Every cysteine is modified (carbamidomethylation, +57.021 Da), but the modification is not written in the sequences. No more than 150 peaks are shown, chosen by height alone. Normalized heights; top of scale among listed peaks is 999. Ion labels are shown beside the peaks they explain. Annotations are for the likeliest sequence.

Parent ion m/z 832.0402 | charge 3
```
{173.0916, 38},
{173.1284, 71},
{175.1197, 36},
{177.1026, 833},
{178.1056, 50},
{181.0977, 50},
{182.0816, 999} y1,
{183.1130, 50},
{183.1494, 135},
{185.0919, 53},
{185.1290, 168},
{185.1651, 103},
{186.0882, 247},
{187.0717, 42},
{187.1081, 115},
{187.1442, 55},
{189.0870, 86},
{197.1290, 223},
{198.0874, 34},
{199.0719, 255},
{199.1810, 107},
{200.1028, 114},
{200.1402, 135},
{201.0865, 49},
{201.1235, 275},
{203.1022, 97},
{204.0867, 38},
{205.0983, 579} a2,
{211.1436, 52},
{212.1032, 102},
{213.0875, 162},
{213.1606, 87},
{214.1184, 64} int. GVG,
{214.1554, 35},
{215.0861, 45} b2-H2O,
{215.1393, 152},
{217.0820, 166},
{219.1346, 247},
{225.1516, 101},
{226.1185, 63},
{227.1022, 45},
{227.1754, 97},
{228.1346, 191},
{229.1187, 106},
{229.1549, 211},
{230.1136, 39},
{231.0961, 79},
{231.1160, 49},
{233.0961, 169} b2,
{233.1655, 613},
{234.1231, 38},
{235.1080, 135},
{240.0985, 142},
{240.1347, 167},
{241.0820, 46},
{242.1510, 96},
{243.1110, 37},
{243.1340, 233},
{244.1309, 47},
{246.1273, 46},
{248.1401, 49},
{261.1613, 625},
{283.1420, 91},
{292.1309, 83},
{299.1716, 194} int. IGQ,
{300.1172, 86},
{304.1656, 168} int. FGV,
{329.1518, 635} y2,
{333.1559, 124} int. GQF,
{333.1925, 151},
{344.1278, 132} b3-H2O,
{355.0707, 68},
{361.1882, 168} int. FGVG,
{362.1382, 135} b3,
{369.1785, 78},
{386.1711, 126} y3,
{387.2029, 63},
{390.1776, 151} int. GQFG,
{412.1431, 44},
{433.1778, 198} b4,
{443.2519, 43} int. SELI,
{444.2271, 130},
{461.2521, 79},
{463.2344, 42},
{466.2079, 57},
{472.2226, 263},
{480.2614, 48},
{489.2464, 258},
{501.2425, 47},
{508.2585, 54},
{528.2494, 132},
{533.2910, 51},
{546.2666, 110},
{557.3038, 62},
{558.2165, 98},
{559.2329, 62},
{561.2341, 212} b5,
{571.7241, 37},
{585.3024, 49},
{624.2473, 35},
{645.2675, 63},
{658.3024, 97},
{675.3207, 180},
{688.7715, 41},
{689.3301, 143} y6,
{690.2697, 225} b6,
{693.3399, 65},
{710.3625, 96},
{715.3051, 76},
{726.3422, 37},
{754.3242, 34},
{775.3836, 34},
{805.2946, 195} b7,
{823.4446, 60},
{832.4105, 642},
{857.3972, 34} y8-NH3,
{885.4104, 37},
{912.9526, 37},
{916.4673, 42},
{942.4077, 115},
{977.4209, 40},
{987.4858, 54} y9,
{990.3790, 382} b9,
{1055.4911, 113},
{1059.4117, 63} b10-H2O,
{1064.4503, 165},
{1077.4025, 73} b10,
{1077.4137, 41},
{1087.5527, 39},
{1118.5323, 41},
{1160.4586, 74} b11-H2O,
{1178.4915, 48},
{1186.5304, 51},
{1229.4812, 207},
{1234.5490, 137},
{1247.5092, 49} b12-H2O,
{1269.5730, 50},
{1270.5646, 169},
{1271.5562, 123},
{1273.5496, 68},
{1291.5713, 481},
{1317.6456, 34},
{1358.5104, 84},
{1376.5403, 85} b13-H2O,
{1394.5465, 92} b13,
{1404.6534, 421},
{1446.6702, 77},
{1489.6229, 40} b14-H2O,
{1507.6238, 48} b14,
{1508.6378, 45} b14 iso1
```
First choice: MTEAQEDGQSTSELIGQFGVGFY
Confidence in the match: confident, 99%
Mods: none
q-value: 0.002
Protein match: Endoplasmin (Hsp90b1, P08113)
Residues: 178-200
Neutral mass: 2493.099 Da
Termini: one end was not made by the enzyme

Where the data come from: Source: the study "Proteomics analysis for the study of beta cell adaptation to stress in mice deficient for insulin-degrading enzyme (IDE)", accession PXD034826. The sample is from Mus musculus. The sample: strain: NOD; material: pancreatic islets. The peptides result from digestion with trypsin. MS/MS acquired on timsTOF. Fragments with a clear isotope pattern were recalculated as singly charged ions.